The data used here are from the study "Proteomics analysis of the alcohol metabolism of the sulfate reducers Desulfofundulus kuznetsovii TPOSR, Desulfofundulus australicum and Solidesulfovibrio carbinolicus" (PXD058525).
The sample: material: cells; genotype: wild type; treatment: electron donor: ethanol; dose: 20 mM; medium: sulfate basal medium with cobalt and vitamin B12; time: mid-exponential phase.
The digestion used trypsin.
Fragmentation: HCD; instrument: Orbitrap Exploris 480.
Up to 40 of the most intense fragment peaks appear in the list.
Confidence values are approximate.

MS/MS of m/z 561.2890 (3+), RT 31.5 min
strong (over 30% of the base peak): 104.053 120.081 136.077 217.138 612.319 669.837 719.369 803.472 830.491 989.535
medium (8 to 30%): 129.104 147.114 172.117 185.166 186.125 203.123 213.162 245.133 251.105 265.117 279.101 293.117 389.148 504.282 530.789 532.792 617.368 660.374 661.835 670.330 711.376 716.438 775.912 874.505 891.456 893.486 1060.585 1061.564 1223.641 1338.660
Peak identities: 147.114 = y1, 660.374 = y5, 874.505 = y7, 989.535 = y8, 530.789 = y9++, 1223.641 = y10, 612.319 = y10++, 1338.660 = y11, 669.837 = y11++, 719.369 = y12++, 775.912 = y13++, 245.133 = b2, 129.104 = y1-H2O, 217.138 = a2, 185.166 = int(LV-CO), 213.162 = int(LV), 251.105 = int(DY-CO), 279.101 = int(DY), 104.053 = imm(M), 136.077 = imm(Y)
Likeliest peptide: MLVDYADTLDRLEK (very strong, 99%)
PTMs: none
Molecular formula: C73H120N18O25S
Theoretical neutral mass: 1680.8393 Da
Mass error: +3.5 ppm
Bonds covered: 9 of 13
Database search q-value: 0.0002
Protein match: Uncharacterized protein (C3Y92_19565, A0A4P6HR60)
Neutral mass: 1680.845 Da
Stretches of unproven order: T8-L9, D10-E13